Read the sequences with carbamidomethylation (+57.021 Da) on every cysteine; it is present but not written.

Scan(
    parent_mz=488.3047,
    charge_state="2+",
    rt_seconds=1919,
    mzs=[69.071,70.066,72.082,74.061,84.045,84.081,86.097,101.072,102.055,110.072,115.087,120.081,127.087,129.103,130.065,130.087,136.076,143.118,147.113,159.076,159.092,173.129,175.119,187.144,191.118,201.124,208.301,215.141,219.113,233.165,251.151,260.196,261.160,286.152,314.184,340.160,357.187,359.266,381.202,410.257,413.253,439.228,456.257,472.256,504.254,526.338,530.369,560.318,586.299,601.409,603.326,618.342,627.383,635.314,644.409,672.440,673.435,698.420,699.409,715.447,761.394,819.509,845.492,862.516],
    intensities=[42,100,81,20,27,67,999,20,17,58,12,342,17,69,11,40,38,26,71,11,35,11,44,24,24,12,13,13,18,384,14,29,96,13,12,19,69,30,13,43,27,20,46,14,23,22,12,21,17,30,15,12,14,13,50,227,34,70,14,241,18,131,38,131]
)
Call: IFANK(+43.01)VIK
Estimated confidence: 90%
Runners-up: n/a
Calculated mass: 974.5913 Da
Precursor mass error: +3.6 ppm
Backbone bonds with an ion: 7 of 7
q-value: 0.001
Neutral mass: 974.595 Da
Order not shown by the fragments: none
Assignments: 72.08 = imm(V) | 84.08 = imm(K-NH3) | 86.10 = imm(L/I) | 120.08 = imm(F) | 129.10 = y1-H2O | 130.09 = y1-NH3 | 147.11 = y1 | 191.12 = int. FA-CO | 219.11 = int. FA | 233.17 = a2 | 260.20 = y2 | 261.16 = b2 | 286.15 = int. NK(+43.01) | 314.18 = b3-H2O | 357.19 = int. ANK(+43.01) | 359.27 = y3 | 456.26 = int. ANK(+43.01)V | 504.25 = int. FANK(+43.01) | 530.37 = y4 | 627.38 = y5-NH3 | 644.41 = y5 | 698.42 = y6-NH3 | 715.45 = y6 | 845.49 = y7-NH3 | 862.52 = y7

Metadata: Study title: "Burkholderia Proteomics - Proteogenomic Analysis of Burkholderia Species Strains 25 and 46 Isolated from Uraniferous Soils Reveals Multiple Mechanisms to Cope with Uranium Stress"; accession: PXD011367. The sample comes from Burkholderia sp. H5.7(2011). Sample conditions: strain: SRS-46; genome: SAMN08567954; material: cells; treatment: untreated (no uranium); dose: 0 µM uranium; time: 1 day; medium: 4 M medium with 0.04% yeast extract. Proteins were cut into peptides with trypsin. Tandem mass spectra were obtained on Q Exactive.